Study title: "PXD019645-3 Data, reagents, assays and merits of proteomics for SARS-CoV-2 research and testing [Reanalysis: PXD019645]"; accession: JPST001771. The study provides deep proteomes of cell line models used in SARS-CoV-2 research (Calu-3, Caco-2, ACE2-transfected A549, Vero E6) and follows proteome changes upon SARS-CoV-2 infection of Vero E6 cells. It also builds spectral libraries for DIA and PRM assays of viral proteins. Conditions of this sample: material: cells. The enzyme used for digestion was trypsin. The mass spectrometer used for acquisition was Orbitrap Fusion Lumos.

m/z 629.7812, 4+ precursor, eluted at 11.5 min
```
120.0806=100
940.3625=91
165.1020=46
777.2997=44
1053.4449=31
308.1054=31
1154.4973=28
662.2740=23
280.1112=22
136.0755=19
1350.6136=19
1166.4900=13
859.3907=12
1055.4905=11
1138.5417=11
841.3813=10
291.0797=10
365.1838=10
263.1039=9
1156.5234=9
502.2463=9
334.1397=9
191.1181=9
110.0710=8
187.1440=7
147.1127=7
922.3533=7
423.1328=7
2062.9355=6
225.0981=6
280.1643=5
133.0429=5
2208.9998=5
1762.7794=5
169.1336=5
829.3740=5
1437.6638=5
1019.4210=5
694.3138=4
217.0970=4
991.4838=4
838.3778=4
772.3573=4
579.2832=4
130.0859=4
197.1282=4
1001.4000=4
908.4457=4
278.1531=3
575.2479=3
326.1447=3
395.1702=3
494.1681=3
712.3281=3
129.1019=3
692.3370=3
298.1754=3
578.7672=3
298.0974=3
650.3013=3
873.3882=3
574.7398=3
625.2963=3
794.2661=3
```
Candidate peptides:
#1 FC(cam)FDAISHTSPVTLYDC(cam)HSMK (99%)
Theoretical neutral mass: 2515.0970 Da | Bond coverage: 13 of 20 | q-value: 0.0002 | Precursor neutral mass: 2515.096 Da | Residues whose order the peaks leave open: F1-C2, F3-I6, H8-S10, P11-V12
What each peak is: 110.0710 (imm. H) | 120.0806 (imm. F) | 129.1019 (y1-18) | 130.0859 (y1-17) | 133.0429 (imm. C(cam)) | 136.0755 (imm. Y) | 147.1127 (y1) | 169.1336 (internal-PV-28) | 197.1282 (internal-PV) | 225.0981 (internal-SH) | 263.1039 (internal-FD) | 278.1531 (y2) | 280.1112 (a2) | 280.1643 (internal-PVT-18) | 298.0974 (internal-C(cam)H) | 298.1754 (internal-PVT) | 308.1054 (b2) | 326.1447 (internal-SHT) | 334.1397 (internal-FDA) | 365.1838 (y3) | 423.1328 (internal-C(cam)FD) | 494.1681 (internal-C(cam)FDA) | 502.2463 (y4) | 574.7398 (b10-18^2+) | 662.2740 (y5) | 777.2997 (y6) | 829.3740 (y14-18^2+) | 838.3778 (y14^2+) | 873.3882 (y15-17^2+) | 922.3533 (y7-18) | 940.3625 (y7) | 1053.4449 (y8) | 1154.4973 (y9) | 1166.4900 (b10) | 1350.6136 (y11) | 1762.7794 (y15) | 2208.9998 (y19)